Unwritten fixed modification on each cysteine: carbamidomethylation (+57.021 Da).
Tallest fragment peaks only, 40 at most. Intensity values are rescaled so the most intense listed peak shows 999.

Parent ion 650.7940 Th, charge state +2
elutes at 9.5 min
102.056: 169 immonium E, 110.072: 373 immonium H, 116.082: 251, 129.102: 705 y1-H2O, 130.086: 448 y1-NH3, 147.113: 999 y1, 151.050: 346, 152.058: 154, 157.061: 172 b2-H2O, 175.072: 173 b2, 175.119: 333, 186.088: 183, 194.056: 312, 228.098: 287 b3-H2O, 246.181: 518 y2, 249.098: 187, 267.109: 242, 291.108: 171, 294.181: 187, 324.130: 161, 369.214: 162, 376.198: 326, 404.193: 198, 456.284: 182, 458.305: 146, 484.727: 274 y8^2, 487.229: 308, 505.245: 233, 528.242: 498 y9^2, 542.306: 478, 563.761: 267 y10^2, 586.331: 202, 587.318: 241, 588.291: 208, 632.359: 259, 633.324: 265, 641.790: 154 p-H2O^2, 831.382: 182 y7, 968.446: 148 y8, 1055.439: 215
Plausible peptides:
1) SSASHH[Oxidation]SESEVK	0.65

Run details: Organisms in this study: Caenorhabditis elegans and Homo sapiens. Enzymatic digestion was performed using trypsin. Measured on Q Exactive HF (HCD).